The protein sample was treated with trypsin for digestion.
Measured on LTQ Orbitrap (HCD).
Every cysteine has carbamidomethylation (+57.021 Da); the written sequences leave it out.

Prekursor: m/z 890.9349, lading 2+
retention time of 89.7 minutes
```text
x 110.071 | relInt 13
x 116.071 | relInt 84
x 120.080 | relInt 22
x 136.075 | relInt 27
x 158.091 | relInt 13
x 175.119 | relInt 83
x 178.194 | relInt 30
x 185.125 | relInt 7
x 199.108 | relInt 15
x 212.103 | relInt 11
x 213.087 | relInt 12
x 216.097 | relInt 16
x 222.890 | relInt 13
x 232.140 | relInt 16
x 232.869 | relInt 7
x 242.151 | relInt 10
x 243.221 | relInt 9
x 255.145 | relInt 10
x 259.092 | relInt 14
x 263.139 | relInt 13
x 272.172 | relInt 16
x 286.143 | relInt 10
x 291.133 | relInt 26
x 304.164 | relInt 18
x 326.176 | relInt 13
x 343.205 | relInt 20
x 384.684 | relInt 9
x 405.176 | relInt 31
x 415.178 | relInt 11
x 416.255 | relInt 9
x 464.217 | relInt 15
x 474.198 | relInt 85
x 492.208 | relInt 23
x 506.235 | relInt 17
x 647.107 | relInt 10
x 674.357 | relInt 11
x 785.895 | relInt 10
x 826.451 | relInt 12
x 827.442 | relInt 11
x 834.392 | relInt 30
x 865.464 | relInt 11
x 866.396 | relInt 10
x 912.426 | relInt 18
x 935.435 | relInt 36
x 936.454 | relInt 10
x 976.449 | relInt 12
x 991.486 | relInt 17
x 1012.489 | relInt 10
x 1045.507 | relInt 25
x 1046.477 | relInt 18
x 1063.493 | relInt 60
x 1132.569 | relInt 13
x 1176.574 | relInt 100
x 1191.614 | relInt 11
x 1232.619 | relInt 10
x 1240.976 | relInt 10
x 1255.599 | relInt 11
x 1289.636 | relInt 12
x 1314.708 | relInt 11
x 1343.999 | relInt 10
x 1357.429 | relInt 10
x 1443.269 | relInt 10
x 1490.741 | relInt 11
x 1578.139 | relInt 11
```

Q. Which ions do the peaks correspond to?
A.
a1	116.071
F immonium	120.080
y1-NH3	158.091
y1	175.119
internal-IQ	242.151
a2	263.139
b2	291.133
b3	405.176
b4-H2O	474.198
b4	492.208
y6	674.357
y7	834.392
y8	935.435
y9-NH3	1046.477
y9	1063.493
y10	1176.574
y13	1490.741

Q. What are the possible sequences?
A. [Dimethyl]-DFNSIIQTCSGNIQR (prob. 90%)

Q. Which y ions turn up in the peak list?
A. y1, y6, y7, y8, y9, y10 and y13.

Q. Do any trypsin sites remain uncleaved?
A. It has none.

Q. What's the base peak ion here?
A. The signal at m/z 1176.574 corresponds to y10, namely the last 10 residues (IQTCSGNIQR), charge 1+.

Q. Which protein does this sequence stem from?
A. Syntaxin-12 (Stx12, Q9ER00), residues 21 to 35.